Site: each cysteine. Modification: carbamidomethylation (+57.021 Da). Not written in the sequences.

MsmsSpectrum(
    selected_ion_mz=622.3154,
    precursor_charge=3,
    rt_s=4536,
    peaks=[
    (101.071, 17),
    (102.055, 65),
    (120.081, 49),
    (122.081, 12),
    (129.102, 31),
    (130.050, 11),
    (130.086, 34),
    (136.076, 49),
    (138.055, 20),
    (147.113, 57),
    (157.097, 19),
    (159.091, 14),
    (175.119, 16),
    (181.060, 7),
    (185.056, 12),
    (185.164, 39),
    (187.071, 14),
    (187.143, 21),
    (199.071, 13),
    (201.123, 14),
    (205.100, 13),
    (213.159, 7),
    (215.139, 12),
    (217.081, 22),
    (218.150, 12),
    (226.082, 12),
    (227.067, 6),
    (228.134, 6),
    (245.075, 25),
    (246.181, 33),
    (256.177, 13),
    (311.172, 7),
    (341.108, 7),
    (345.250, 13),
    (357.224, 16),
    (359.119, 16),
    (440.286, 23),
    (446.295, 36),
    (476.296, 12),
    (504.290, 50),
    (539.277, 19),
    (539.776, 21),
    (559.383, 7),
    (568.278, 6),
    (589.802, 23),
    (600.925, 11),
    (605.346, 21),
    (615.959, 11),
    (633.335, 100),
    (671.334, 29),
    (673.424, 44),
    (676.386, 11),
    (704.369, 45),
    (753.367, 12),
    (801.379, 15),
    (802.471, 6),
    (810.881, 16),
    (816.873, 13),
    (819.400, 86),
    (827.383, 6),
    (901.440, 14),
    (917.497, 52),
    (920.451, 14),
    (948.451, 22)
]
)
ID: RVTFEADEN[+0.9840]ENITVVK (0.98)
Modified residues: deamidation on N9
Formula: C80H129N21O30
Calculated mass: 1863.9214 Da
Matched intensity: 62%
Backbone bonds with an ion: 14 of 15
From protein: MICOS complex subunit MIC19 (CHCHD3, Q9NX63)
Protein's organism: Homo sapiens
Order not shown by the fragments: R1-V2
Identified fragments: 633.34 -> b5, 819.40 -> b7, 102.06 -> imm(E), 147.11 -> y1, 917.50 -> y8, 504.29 -> b4, 120.08 -> b2-17^2+, 704.37 -> b6, 673.42 -> y6, 446.30 -> y4, 130.09 -> y1-17, 246.18 -> y2, 129.10 -> y1-18, 245.08 -> int. DE, 948.45 -> b8, 217.08 -> int. DE-28, 357.22 -> b3, 359.12 -> int. N[+0.9840]EN, 920.45 -> a8, 201.12 -> int. VT, 187.07 -> int. AD, 345.25 -> y3, 256.18 -> b2, 476.30 -> a4, 215.14 -> y4-17^2+, 559.38 -> y5, 341.11 -> int. N[+0.9840]EN-18, 802.47 -> y7, 228.13 -> int. NI, 227.07 -> int. DE-18

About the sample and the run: Sample organism: Homo sapiens. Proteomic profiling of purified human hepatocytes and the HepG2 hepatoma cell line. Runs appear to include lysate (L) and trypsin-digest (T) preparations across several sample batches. Sample details: method: Q Exactive, LC-MS/MS. Digestion enzyme: trypsin. The method of fragmentation was HCD.